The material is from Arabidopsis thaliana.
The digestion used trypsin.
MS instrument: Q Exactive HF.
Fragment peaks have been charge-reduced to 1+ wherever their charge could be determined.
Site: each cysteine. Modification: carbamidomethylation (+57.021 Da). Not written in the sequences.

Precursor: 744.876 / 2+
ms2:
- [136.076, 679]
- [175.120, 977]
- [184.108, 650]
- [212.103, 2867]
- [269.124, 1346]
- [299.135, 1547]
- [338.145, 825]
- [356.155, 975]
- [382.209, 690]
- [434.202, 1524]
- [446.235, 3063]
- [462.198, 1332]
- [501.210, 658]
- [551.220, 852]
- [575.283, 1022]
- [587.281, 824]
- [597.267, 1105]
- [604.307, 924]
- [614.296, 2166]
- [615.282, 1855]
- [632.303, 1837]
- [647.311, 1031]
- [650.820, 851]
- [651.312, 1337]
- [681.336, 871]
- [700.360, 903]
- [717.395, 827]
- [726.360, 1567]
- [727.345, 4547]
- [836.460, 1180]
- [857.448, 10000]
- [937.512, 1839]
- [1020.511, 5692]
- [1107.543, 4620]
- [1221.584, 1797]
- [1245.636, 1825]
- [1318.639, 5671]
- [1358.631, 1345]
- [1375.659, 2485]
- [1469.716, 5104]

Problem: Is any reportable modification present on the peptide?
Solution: Nope.

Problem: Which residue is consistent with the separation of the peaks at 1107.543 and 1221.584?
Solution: The peaks are 114.041 apart, matching asparagine (N) with residue mass 114.043.

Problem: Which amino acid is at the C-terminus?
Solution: Arginine, written R.

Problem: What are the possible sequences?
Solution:
#1 IGPNSYLPSNPSSR 99%

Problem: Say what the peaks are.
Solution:
Imm-Y: 136.08
y1: 175.12
internal PN-CO: 184.11
internal PN: 212.10
internal GPN: 269.12
internal PNS: 299.14
internal GPNS: 356.16
b4: 382.21
y4: 446.24
internal PNSY: 462.20
internal PNSYL: 575.28
a6: 604.31
b6-H2O: 614.30
b6-NH3: 615.28
b6: 632.30
y6: 647.31
y12-H2O^2: 650.82
y12-NH3^2: 651.31
y8: 857.45
y9: 1020.51
y10: 1107.54
y11: 1221.58
y12: 1318.64
y13-NH3: 1358.63
y13: 1375.66

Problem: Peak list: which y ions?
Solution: y1, y4, y6, y8, y9, y10, y11, y12 and y13.

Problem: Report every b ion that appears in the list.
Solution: b4 and b6.

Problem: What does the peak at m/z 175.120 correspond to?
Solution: m/z: 175.120 | Ion: y1 | Description: the last residue (R), charge 1+

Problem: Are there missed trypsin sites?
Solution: The peptide contains none.